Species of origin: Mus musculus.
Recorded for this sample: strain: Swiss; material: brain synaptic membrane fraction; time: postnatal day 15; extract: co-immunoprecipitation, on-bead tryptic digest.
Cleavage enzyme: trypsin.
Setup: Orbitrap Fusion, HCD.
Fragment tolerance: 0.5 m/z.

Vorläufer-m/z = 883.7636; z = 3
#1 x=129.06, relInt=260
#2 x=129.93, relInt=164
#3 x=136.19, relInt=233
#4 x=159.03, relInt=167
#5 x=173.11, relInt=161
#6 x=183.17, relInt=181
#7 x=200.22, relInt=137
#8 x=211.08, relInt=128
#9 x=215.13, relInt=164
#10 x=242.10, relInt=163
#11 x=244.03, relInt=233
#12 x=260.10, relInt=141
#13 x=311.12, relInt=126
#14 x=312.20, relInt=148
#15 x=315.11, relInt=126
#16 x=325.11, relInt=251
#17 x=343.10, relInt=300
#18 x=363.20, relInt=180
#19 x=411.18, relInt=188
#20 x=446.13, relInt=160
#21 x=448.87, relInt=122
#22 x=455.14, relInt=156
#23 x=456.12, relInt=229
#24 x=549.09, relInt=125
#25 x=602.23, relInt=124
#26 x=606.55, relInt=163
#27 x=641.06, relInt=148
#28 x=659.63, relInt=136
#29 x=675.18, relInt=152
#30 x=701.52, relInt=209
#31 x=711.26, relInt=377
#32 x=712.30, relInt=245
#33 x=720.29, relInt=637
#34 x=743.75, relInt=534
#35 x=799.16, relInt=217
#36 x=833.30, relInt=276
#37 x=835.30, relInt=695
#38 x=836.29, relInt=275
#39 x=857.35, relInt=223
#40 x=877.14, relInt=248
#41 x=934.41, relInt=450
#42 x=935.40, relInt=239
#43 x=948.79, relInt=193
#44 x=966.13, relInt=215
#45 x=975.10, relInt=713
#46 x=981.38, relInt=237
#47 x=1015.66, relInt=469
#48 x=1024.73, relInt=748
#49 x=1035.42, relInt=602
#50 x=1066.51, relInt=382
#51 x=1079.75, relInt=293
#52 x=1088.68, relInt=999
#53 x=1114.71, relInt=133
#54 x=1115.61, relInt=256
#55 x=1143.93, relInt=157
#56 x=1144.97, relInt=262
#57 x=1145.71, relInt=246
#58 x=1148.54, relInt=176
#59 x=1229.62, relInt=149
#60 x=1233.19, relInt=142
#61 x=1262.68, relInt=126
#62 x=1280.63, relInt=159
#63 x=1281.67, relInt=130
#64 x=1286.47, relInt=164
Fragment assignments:
363.20 → y3
549.09 → y4
720.29 → y7
835.30 → y8
934.41 → y9
1035.42 → y10
1148.54 → y11
1262.68 → y12
975.10 → y18^2
1024.73 → y19^2
1088.68 → y20^2
1144.97 → y21^2
173.11 → b2
260.10 → b3
602.23 → b6
1143.93 → b22^2
129.06 → y1-H2O
1015.66 → y19-H2O^2
242.10 → b3-H2O
343.10 → b4-H2O
456.12 → b5-H2O
857.35 → b9-H2O
159.03 → immonium W
836.29 → y8 iso1
935.40 → y9 iso1
Assignment: GDSTLQVSSRLNENLTVN(+0.98)GGGWSEK (0.99)
Molecular formula: C110H177N33O43
Calculated monoisotopic mass: 2648.2678 Da
Bond coverage: 14 of 24
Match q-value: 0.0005
Source protein: Protein LYRIC (Mtdh, Q80WJ7)
Measured neutral mass: 2648.269 Da